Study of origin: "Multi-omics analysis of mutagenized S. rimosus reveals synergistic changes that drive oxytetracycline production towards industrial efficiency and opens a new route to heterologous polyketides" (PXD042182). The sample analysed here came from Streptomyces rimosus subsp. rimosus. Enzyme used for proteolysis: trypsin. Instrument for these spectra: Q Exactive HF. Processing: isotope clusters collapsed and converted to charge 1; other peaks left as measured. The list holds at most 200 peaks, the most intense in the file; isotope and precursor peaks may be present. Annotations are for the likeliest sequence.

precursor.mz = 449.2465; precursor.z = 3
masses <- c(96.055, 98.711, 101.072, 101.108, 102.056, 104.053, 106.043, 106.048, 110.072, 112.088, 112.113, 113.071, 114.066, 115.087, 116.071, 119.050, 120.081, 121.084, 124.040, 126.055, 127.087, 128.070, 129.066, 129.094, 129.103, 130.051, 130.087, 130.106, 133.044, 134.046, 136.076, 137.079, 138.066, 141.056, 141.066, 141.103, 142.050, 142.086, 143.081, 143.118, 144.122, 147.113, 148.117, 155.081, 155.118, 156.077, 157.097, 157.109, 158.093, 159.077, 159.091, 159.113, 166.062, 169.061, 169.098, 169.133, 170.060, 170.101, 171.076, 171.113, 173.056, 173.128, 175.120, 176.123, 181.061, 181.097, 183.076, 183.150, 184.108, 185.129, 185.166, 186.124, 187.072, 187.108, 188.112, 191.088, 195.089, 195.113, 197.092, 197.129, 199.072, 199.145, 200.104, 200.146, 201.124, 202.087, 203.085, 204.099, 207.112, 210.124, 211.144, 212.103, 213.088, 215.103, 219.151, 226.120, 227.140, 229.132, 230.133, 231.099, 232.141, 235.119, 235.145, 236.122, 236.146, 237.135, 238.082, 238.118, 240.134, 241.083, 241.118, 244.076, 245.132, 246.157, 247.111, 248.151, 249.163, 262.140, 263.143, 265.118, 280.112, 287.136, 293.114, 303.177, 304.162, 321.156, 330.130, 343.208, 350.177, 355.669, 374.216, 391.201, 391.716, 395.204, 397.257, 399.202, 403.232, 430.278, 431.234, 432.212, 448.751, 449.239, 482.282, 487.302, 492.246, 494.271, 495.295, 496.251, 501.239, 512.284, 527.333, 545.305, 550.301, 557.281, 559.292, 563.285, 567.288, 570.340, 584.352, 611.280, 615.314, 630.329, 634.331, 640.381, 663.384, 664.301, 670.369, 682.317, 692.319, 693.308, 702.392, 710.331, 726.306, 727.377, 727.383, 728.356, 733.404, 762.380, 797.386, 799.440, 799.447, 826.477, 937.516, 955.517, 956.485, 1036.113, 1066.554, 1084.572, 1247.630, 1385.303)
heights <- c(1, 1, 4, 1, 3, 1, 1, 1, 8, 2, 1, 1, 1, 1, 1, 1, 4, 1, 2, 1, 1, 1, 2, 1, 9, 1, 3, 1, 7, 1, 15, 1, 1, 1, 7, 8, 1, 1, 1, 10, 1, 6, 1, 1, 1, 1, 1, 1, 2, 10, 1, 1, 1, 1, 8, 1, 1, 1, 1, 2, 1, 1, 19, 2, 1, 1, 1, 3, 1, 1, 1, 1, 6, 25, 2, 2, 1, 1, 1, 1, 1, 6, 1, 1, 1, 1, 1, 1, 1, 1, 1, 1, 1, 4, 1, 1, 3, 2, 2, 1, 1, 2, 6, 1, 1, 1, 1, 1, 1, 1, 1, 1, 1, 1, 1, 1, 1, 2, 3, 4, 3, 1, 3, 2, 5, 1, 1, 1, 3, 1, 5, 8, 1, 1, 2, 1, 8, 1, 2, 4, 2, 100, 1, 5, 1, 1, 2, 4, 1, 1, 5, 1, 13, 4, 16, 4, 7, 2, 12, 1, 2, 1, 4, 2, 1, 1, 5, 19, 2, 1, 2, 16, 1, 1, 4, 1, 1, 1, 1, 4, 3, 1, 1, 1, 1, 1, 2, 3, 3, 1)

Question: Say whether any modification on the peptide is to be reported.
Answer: No, nothing to report.

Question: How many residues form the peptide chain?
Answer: Length: 13 residues.

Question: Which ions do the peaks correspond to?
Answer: 101.072 [Imm-Q] | 101.108 [a1] | 102.056 [Imm-E] | 112.088 [Imm-R-NH3] | 136.076 [Imm-Y] | 137.079 [Imm-Y isotope] | 157.109 [y1-H2O] | 158.093 [y1-NH3] | 175.120 [y1] | 176.123 [y1 isotope] | 229.132 [y2-NH3] | 240.134 [b2-H2O] | 241.118 [b2-NH3] | 246.157 [y2] | 303.177 [y3] | 374.216 [y4] | 487.302 [y5] | 492.246 [b4] | 563.285 [b5] | 584.352 [y6] | 634.331 [b6] | 762.380 [b7]

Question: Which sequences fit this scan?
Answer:
1. KEYAAAQPLAGAR | very strong, 99%

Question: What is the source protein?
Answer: Adenosylhomocysteinase (ahcY, A0ABY3Z5Q4), residues 40 to 52.

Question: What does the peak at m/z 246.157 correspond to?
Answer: For m/z 246.157, the assignment is y2: the last 2 residues (AR), charge 1+.

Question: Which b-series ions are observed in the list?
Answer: b4, b5, b6 and b7.

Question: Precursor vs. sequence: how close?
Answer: Theoretical m/z = 449.2456, thus error = +2.0 ppm.